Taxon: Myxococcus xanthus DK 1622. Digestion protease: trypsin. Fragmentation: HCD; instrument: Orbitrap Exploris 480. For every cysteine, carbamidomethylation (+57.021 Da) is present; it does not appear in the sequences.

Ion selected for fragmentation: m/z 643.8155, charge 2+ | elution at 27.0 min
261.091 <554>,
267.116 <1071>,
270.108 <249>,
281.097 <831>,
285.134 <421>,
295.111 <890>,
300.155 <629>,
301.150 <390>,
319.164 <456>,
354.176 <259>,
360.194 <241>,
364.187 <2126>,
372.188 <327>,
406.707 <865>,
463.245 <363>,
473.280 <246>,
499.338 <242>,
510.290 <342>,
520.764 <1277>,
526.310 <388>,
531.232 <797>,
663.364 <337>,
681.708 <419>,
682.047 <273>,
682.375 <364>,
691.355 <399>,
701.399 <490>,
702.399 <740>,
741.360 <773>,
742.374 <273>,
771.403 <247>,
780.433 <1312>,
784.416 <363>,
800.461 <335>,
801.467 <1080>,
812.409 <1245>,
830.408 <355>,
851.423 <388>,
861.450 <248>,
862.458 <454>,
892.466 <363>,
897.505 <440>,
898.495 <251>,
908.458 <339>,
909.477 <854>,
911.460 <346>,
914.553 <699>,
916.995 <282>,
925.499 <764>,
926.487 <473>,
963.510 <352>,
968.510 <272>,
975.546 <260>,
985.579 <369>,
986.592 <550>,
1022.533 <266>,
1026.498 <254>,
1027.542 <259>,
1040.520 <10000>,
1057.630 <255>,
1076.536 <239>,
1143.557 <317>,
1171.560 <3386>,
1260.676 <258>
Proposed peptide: MENRPLALDMP
ID confidence: 0.99
Mods: none | Chemical formula: C54H91N15O17S2 | Calculated monoisotopic mass: 1285.6159 Da | Cleavages seen: 6 of 10 | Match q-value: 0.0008 | Protein: Molybdopterin oxidoreductase, iron-sulfur binding subunit (MXAN_6079, Q1CZF9) | Residues: 763-773
Interpreted peaks: 261.09 is b(2), 300.16 is int. ALD, 406.71 is b(7)^2+, 463.25 is b(8)^2+, 510.29 is int. PLALD, 520.76 is b(9)^2+, 531.23 is b(4), 784.42 is a(7), 812.41 is b(7), 908.46 is b(8)-NH3, 925.50 is b(8), 1040.52 is b(9), 1171.56 is b(10)